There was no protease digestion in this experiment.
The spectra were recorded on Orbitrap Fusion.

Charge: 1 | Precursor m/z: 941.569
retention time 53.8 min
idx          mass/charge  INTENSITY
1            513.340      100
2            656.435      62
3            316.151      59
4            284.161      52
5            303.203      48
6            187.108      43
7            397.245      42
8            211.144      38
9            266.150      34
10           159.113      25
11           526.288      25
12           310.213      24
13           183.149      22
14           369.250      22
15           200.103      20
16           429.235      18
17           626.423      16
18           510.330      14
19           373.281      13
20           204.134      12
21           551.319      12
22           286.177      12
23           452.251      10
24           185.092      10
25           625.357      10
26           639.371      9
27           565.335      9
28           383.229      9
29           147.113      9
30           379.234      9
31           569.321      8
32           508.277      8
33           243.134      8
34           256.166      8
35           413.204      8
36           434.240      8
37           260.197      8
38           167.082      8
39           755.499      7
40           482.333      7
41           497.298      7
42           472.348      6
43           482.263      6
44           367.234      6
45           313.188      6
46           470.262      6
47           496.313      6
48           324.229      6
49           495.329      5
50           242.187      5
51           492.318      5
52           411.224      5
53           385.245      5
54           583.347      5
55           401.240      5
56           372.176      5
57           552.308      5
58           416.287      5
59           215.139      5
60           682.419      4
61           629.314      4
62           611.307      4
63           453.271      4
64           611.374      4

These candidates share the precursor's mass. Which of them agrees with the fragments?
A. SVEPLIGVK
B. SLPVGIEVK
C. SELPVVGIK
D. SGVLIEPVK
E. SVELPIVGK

E

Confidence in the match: firm, 99%
Interpreted peaks: [(147.113, "y1"), (159.113, "a2"), (187.108, "b2"), (204.134, "y2"), (303.203, "y3"), (310.213, "internal-PIV"), (316.151, "b3"), (324.229, "internal-LPI"), (367.234, "internal-PIVG"), (401.240, "a4"), (411.224, "b4-H2O"), (416.287, "y4"), (429.235, "b4"), (453.271, "internal-ELPI"), (496.313, "y5-NH3"), (508.277, "b5-H2O"), (513.340, "y5"), (526.288, "b5"), (611.374, "a6"), (626.423, "y6"), (639.371, "b6")]
Probably mixed in: SVVPSVILK (1+), giving y2 260.197, b3 286.177, y3 373.281, b4 383.229, b5 470.262, y4 472.348, y6 656.435, y7 755.499